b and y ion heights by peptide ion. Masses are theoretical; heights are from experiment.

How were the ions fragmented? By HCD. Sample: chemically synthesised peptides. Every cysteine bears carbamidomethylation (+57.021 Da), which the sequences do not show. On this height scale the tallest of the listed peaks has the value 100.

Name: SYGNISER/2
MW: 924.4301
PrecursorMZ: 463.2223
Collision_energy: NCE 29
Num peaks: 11
175.119 16 y1
251.103 15 b2
304.162 2 y2
308.124 3 b3
391.194 21 y3
419.706 1 y7^2+
422.167 2 b4
504.278 11 y4
618.321 12 y5
675.342 100 y6
838.405 3 y7

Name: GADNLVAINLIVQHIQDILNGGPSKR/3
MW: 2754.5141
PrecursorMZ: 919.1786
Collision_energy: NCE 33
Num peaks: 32
129.066 7 b2
175.119 16 y1
244.093 10 b3
303.214 1 y2
358.136 20 b4
471.220 38 b5
487.299 5 y4
544.320 4 y5
570.288 12 b6
601.342 19 y6
641.325 6 b7
715.385 10 y7
717.894 7 y13^2+
754.409 3 b8
781.924 6 y14^2+
828.469 7 y8
831.458 15 y15^2+
888.000 9 y16^2+
941.553 12 y9
944.542 6 y17^2+
964.534 2 b18^2+
1001.563 24 y18^2+
1056.580 6 y10
1058.105 15 y19^2+
1093.624 36 y20^2+
1094.620 100 b11
1184.638 14 y11
1199.700 2 y22^2+
1297.722 10 y12
1434.781 10 y13
1562.840 5 y14
1661.908 5 y15

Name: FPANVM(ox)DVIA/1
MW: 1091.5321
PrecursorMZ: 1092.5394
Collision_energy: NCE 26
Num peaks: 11
245.128 5 b2
316.166 4 b3
430.208 19 b4
529.277 48 b5
564.270 2 y5
663.338 2 y6
676.312 28 b6
791.339 58 b7
890.408 100 b8
945.471 8 y9
1003.492 77 b9

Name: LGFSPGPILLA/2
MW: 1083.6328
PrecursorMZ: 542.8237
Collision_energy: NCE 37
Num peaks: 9
171.113 18 b2
203.139 100 y2
318.181 15 b3
405.213 20 b4
559.287 85 b6
656.340 18 b7
680.434 26 y7
769.424 94 b8
882.508 33 b9

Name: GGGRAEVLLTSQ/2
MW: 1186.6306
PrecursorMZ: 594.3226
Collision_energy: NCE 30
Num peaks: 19
115.050 1 b2
147.076 88 y1
234.108 100 y2
314.164 2 b7^2+
328.173 3 b4
335.156 23 y3
370.706 8 b8^2+
399.210 2 b5
427.248 3 b9^2+
448.240 6 y4
477.772 6 b10^2+
521.288 3 b11^2+
528.253 16 b6
561.324 2 y5
627.321 30 b7
740.405 73 b8
853.489 91 b9
954.537 46 b10
1041.569 21 b11

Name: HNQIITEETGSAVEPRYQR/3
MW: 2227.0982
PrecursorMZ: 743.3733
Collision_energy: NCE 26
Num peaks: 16
175.119 11 y1
252.109 68 b2
360.201 38 y5^2+
380.168 17 b3
493.252 34 b4
606.336 13 b5
632.326 14 y11^2+
696.847 14 y12^2+
719.395 3 y5
811.892 61 y14^2+
868.434 100 y15^2+
924.976 61 y16^2+
989.005 97 y17^2+
1027.500 3 b18^2+
1046.027 86 y18^2+
1509.718 3 b14

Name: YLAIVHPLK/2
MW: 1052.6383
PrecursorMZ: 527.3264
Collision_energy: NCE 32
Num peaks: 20
147.113 6 y1
247.658 1 y4^2+
260.197 2 y2
277.155 40 b2
297.192 1 y5^2+
348.192 18 b3
353.734 2 y6^2+
357.250 35 y3
389.253 6 y7^2+
445.795 4 y8^2+
461.276 2 b4
494.309 14 y4
560.344 2 b5
593.377 20 y5
697.403 2 b6
706.461 21 y6
777.498 100 y7
794.456 1 b7
890.582 13 y8
907.540 1 b8

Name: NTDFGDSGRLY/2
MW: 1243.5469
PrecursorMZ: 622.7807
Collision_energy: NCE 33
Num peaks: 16
182.081 5 y1
216.098 69 b2
295.165 3 y2
331.125 19 b3
451.266 2 y3
457.722 2 y8^2+
478.193 2 b4
508.288 15 y4
535.215 1 b5
595.320 82 y5
710.347 28 y6
767.368 100 y7
914.437 71 y8
950.396 2 b9
1029.464 59 y9
1130.511 3 y10

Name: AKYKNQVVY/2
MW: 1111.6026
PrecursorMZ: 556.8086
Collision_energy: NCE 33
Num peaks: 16
182.081 81 y1
200.139 53 b2
281.150 72 y2
303.174 2 b5^2+
363.203 17 b3
367.203 19 b6^2+
416.737 58 b7^2+
466.272 17 b8^2+
491.298 12 b4
521.290 8 y8^2+
605.341 26 b5
733.399 37 b6
750.414 12 y6
832.468 100 b7
913.478 36 y7
931.536 19 b8

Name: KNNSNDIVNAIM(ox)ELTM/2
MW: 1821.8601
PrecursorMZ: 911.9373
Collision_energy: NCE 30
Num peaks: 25
150.058 13 y1
251.106 62 y2
357.188 6 b3
364.190 8 y3
493.233 5 y4
500.246 12 b9^2+
535.765 67 b10^2+
558.263 8 b5
592.307 23 b11^2+
640.268 22 y5
665.825 41 b12^2+
673.290 26 b6
730.346 69 b13^2+
753.352 7 y6
786.374 62 b7
786.888 8 b14^2+
837.412 35 b15^2+
885.442 83 b8
938.432 7 y8
999.485 32 b9
1037.501 8 y9
1070.522 54 b10
1183.607 100 b11
1330.642 10 b12
1459.685 6 b13

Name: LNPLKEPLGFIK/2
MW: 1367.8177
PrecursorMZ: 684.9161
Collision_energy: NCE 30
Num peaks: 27
147.113 7 y1
228.134 20 b2
260.197 5 y2
325.187 7 b3
407.265 1 y3
438.271 2 b4
453.276 1 b8^2+
464.287 3 y4
466.284 5 y8^2+
522.826 4 y9^2+
555.321 1 b10^2+
566.366 1 b5
571.353 100 y10^2+
577.371 1 y5
628.374 14 y11^2+
674.424 19 y6
695.409 3 b6
792.461 1 b7
803.466 14 y7
905.545 1 b8
931.561 17 y8
962.567 1 b9
1044.645 5 y9
1109.635 3 b10
1141.698 19 y10
1222.719 1 b11
1255.741 1 y11

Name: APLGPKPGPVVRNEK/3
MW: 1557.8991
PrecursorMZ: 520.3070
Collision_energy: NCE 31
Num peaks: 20
147.113 15 y1
169.097 37 b2
282.181 6 b3
323.188 3 y5^2+
331.205 2 b7^2+
339.203 7 b4
408.242 2 b9^2+
421.248 9 y7^2+
498.285 15 y9^2+
546.299 4 y4
562.333 4 y10^2+
610.859 24 y11^2+
639.370 92 y12^2+
645.368 5 y5
695.912 100 y13^2+
706.904 15 b14^2+
744.436 21 y6
744.438 21 y14^2+
898.510 3 y8
995.563 26 y9

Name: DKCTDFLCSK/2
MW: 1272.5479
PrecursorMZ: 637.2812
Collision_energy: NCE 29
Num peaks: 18
147.113 10 y1
234.145 20 y2
244.129 35 b2
394.175 40 y3
404.160 27 b3
505.208 6 b4
507.260 15 y4
515.720 7 y8^2+
579.768 34 y9^2+
620.234 14 b5
654.328 29 y5
767.303 5 b6
769.355 24 y6
870.403 63 y7
880.387 8 b7
1030.433 100 y8
1040.418 5 b8
1127.450 1 b9

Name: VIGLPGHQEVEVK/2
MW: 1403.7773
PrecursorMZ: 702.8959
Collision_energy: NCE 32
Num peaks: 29
147.113 12 y1
213.160 28 b2
246.181 16 y2
270.181 87 b3
375.224 2 y3
383.265 6 b4
434.730 8 y7^2+
463.241 3 y8^2+
466.253 1 b9^2+
474.292 3 y4
511.767 64 y9^2+
568.309 5 y10^2+
580.309 1 b11^2+
596.820 11 y11^2+
603.335 4 y5
653.362 7 y12^2+
674.398 1 b7
731.393 7 y6
802.457 1 b8
868.452 6 y7
925.474 7 y8
931.500 2 b9
1022.527 100 y9
1030.568 2 b10
1135.611 1 y10
1159.611 6 b11
1192.632 21 y11
1258.679 2 b12
1305.716 1 y12